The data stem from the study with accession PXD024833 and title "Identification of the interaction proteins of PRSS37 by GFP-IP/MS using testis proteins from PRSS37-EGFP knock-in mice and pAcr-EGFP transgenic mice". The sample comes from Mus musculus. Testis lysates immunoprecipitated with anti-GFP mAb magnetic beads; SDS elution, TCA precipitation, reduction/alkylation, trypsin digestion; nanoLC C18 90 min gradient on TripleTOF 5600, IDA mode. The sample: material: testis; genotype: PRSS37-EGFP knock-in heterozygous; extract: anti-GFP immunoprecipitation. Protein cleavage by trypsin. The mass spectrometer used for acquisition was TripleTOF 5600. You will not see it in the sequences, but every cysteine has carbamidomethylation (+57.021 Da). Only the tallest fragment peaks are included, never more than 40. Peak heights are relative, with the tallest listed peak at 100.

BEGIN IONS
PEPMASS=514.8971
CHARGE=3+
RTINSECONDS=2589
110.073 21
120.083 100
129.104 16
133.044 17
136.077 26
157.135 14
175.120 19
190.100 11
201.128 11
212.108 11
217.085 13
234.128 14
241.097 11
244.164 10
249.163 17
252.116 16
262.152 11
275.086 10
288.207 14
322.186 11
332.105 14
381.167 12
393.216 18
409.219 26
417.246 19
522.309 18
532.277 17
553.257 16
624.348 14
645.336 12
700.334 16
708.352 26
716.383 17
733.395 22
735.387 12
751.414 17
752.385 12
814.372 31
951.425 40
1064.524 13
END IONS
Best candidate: FGNCIHNFCAFR (very high, 99%)
Modified residues: only the fixed ones
Formula: C68H95N21O17S2
Bond coverage: 7 of 11
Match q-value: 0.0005
Source protein: Disintegrin and metalloproteinase domain-containing protein 5 (Adam5, Q3TTE0)
Position in protein: 525-536
Species: Mus musculus
Peak assignments:
- 175.120: y1
- 322.186: y2
- 553.257: y4
- 700.334: y5
- 814.372: y6
- 951.425: y7
- 1064.524: y8
- 332.105: int(GNC)
- 110.073: imm(H)
- 120.083: imm(F)
- 133.044: imm(C(cam))